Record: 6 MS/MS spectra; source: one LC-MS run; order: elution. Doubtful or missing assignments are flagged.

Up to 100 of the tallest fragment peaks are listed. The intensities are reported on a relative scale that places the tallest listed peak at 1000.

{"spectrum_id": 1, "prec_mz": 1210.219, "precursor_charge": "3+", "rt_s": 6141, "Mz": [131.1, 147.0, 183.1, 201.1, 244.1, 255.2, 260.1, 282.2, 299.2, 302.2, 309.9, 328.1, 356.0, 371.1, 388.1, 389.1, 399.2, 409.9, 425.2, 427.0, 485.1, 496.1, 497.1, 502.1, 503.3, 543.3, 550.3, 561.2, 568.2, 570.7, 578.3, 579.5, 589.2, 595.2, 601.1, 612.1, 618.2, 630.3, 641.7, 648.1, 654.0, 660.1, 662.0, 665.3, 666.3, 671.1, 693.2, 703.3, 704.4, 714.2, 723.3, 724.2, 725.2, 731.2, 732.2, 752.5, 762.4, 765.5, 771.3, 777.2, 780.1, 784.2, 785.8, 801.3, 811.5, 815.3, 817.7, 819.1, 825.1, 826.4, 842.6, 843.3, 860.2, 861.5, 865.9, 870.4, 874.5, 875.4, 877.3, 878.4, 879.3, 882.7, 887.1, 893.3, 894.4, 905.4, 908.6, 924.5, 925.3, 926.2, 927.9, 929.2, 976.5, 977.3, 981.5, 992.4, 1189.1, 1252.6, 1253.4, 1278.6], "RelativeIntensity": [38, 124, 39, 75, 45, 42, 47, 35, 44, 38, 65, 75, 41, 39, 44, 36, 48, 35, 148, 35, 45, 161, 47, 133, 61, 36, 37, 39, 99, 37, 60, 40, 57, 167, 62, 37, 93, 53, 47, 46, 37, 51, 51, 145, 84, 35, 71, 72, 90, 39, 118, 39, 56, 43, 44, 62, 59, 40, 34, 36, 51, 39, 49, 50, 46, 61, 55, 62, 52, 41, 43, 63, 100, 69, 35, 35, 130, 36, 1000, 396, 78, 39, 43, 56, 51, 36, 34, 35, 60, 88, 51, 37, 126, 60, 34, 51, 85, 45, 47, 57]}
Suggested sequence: GTSVM[+15.9949]VTHYFLPPDDAVQSDDDSGTVPDYNQLK as its M+1 isotope
Probability: 85%
Fragment ions: y7 (877.3) | y7 isotope (878.4) | y5 (665.3) | y4 (502.1) | b16^2 (874.5) | y8 (976.5) | y1 (147.0) | y7-NH3 (860.2) | y10^2 (568.2) | y4 isotope (503.3) | y8 isotope (977.3) | b9 (992.4) | y2 (260.1) | b11 (1252.6) | y3 (388.1) | y3-NH3 (371.1)

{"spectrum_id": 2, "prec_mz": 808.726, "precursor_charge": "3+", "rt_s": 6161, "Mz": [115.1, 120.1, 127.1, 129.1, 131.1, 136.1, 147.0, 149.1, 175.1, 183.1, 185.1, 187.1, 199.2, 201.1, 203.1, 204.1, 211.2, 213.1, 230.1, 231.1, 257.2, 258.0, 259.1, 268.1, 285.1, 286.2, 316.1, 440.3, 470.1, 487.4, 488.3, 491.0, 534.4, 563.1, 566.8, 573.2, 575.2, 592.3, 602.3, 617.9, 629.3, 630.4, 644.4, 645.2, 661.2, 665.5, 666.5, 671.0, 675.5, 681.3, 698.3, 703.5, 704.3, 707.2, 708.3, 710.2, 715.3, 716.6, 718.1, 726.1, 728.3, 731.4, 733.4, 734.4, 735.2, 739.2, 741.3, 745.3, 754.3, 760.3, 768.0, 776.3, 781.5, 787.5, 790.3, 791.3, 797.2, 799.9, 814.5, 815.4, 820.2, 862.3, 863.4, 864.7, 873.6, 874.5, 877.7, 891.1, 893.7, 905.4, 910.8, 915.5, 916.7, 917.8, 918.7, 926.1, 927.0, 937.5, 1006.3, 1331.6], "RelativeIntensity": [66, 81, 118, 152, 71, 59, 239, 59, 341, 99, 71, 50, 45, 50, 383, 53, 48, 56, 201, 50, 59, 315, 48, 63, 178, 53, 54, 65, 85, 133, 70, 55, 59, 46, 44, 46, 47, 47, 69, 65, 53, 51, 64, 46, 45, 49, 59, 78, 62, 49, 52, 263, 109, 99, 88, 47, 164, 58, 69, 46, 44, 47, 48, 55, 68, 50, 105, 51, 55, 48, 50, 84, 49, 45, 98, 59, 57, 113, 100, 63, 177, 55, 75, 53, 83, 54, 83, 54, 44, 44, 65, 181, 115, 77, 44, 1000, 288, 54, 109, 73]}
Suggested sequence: AMLPC[+57.0215]PDYDTDTKTVLDQALR as its M+1 isotope
Probability: 99%
Fragment ions: y16^2 (926.1) | b2 (203.1) | y1 (175.1) | y18^3 (703.5) | y8 (915.5) | y14^2 (820.2) | y6 (715.3) | y4 (487.4) | y8 isotope (916.7) | y17^2 (1006.3) | y19^3 (741.3) | y7 (814.5) | y15^2 (877.7) | b2-H2O (185.1) | y5 (602.3) | y7 isotope (815.4) | imm Y (136.1) | b3 (316.1) | b5 (573.2)

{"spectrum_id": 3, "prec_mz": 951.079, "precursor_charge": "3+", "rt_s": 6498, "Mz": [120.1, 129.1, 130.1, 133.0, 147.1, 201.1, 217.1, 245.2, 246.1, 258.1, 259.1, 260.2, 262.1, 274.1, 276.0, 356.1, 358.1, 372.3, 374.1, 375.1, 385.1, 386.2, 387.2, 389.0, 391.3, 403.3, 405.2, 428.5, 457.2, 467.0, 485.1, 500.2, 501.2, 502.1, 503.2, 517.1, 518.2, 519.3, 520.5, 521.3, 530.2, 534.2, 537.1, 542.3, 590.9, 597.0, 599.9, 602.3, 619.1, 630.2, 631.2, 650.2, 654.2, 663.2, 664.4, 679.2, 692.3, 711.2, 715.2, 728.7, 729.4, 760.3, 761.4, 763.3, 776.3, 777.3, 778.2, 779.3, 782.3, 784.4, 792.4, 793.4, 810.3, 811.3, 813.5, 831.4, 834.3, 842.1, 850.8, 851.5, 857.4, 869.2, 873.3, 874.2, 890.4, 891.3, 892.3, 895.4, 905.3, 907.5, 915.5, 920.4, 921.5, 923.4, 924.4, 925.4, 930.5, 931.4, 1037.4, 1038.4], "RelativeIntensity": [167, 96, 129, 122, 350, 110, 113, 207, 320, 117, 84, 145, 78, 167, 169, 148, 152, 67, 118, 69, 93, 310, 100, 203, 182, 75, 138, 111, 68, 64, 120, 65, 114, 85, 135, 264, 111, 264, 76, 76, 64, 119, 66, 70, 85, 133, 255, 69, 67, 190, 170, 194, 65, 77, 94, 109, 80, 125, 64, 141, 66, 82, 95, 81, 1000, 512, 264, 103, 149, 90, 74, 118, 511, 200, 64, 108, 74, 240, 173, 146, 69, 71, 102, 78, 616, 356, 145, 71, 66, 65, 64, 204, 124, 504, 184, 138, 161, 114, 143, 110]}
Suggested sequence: C[+57.0215]LEGHGGVLC[+57.0215]DEEEDLFNPC[+57.0215]QMIK as its M+1 isotope
Probability: 99%
Fragment ions: y6 (776.3) | y7 (890.4) | y6 isotope (777.3) | b8 (810.3) | b9 (923.4) | y7 isotope (891.3) | y1 (147.1) | a2 (246.1) | y4 (519.3) | b11^2 (599.9) | b8 isotope (811.3) | b9 isotope (924.4) | y3 (391.3) | b15^2 (850.8) | imm F (120.1) | b2 (274.1) | b7^2 (356.1) | y2 (260.2) | y8 (1037.4) | b13^2 (728.7) | b7 (711.2) | a1 (133.0) | y3-NH3 (374.1) | b14^2 (793.4) | y8 isotope (1038.4) | y5 (679.2) | b12^2 (664.4) | b3-H2O (385.1) | b3 (403.3) | a9 (895.4) | b10^2 (542.3) | b16^2 (907.5) | b6 (654.2)

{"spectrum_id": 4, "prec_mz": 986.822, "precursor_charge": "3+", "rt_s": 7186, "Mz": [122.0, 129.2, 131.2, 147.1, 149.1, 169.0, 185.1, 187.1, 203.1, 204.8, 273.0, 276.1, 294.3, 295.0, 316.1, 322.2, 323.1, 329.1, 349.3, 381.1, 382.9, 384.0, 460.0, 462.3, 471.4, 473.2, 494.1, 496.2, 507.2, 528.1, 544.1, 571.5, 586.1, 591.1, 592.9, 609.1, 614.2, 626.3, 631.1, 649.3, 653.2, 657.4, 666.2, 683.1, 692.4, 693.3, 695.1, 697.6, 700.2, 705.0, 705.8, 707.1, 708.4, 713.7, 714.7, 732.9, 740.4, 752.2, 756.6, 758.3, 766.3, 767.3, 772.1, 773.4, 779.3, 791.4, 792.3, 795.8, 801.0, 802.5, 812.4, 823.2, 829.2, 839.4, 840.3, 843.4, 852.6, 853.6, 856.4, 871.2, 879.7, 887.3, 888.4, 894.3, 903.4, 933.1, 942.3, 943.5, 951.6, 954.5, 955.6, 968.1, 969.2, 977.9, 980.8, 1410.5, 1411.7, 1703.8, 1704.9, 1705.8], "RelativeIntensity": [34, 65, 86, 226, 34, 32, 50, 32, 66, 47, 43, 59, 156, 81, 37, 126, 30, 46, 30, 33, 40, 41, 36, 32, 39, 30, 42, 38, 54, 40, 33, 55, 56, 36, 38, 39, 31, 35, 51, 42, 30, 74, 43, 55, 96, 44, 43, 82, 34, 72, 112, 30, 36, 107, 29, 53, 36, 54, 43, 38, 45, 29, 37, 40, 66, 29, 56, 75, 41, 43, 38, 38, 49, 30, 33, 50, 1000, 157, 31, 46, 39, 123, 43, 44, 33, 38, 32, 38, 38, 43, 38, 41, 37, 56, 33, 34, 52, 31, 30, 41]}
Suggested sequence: AEQMP[+15.9949]GQLAAAGLPPVPANSFQLESDFR as its M+1 isotope
Probability: 70%
Next best: AEQM[+15.9949]PGQLAAAGLPPVPANSFQLESDFR as its M+1 isotope [20%]
Fragment ions, assuming the first: y15^2 (852.6) | y2 (322.2) | y12^2 (705.8) | b3 (329.1) | y6 (766.3) | b7 (758.3) | b9 (942.3) | y15 (1703.8) | y15 isotope (1704.9) | y5 (653.2)

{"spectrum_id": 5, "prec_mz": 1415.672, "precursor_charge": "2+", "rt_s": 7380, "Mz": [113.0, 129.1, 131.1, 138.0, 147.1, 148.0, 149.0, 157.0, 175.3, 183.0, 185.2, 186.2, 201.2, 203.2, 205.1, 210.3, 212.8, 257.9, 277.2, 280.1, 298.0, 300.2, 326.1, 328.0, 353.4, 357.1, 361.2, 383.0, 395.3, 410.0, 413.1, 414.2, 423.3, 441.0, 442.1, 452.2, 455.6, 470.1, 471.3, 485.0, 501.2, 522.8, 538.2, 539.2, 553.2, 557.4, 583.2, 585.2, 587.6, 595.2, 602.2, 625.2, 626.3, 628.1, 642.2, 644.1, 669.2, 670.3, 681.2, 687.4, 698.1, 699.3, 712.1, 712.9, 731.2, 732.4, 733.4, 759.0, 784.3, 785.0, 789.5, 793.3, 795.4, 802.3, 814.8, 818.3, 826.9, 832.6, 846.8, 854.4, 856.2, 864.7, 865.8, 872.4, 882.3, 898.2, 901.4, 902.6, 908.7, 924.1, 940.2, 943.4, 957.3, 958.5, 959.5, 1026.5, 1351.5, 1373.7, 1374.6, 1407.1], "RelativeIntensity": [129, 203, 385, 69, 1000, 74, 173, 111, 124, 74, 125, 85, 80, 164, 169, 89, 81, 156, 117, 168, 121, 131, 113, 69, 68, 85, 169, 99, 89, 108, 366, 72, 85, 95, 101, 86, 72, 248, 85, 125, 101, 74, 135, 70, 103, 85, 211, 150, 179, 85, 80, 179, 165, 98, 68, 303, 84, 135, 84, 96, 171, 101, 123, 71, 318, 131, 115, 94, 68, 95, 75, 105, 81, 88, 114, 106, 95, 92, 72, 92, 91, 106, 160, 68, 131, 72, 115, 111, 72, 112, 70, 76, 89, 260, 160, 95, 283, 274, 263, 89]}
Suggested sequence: SPLDPDSGLLSC[+57.0215]TLPNGFGGLSGPEGER as its M+1 isotope
Probability: 98%
Fragment ions: b4 (413.1) | y7 (731.2) | y6 (644.1) | y14 (1373.7) | y14 isotope (1374.6) | y10 (958.5) | b6 (625.2) | y3 (361.2) | b3-H2O (280.1) | y10 isotope (959.5) | b9 (882.3) | y7 isotope (732.4) | b2 (185.2) | y1 (175.3) | y9 (901.4) | a2 or y1-H2O (157.0) | y14^2 (687.4) | a9 (854.4) | b4 isotope (414.2)

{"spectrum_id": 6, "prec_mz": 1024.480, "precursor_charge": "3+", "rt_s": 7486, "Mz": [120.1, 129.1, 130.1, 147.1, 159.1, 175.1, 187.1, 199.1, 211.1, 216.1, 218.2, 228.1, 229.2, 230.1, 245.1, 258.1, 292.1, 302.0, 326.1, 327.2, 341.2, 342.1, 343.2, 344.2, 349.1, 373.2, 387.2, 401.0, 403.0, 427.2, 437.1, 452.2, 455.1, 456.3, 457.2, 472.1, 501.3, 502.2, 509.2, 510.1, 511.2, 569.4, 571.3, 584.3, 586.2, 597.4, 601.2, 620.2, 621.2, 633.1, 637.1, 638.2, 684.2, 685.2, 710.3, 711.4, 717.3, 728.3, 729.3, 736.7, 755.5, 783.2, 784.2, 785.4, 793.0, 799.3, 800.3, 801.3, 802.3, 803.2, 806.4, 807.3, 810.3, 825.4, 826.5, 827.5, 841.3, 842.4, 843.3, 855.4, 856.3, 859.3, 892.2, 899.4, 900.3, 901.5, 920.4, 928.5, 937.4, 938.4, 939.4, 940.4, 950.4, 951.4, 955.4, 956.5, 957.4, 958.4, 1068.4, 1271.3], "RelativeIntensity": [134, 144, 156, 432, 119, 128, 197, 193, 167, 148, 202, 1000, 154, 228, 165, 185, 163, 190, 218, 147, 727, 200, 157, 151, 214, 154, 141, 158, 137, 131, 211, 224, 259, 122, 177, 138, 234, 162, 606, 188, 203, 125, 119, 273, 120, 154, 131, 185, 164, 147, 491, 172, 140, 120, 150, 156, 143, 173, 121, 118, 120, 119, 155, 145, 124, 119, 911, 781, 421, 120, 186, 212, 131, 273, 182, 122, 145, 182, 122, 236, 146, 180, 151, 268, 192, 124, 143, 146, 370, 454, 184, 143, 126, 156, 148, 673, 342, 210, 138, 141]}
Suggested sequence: LNLLDDGTLMIQNTQEADEGVYQC[+57.0215]MAK as its M+1 isotope
Probability: 98%
Fragment ions: b2 (228.1) | y6 (800.3) | b3 (341.2) | y8 (956.5) | y4 (509.2) | y5 (637.1) | y8-H2O (938.4) | y1 (147.1) | b9-H2O (937.4) | y8 isotope (957.4) | b8-NH3 (825.4) | y7 (899.4) | y3 (349.1) | y2 (218.2) | y7 isotope (900.3) | y4 isotope (510.1) | y5-NH3 (620.2) | b8-NH3 isotope (826.5) | b8 (842.4) | y5 isotope (638.2) | b2-NH3 (211.1) | b9 (955.4) | y1-H2O (129.1) | y9-NH3 or b10-H2O (1068.4) | b5 (569.4) | b8 isotope (843.3) | y6-NH3 (783.2)

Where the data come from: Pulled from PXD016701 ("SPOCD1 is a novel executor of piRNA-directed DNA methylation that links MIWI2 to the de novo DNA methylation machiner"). The sample was obtained from Mus musculus. The study asks how the piRNA-guided protein MIWI2 directs de novo DNA methylation of young transposable elements in male foetal germ cells. Anti-HA affinity purifications from foetal testes of mice carrying HA-tagged SPOCD1 were compared with the same purification from wild-type testes to find SPOCD1-associated proteins, with lysates treated with benzonase. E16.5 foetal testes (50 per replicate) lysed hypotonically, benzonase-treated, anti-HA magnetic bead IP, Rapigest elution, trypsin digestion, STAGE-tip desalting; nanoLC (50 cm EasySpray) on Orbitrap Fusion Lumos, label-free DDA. Proteolysis was carried out with trypsin. Measured on Orbitrap Fusion Lumos (HCD). Expect fragment mass errors of up to 0.5 m/z.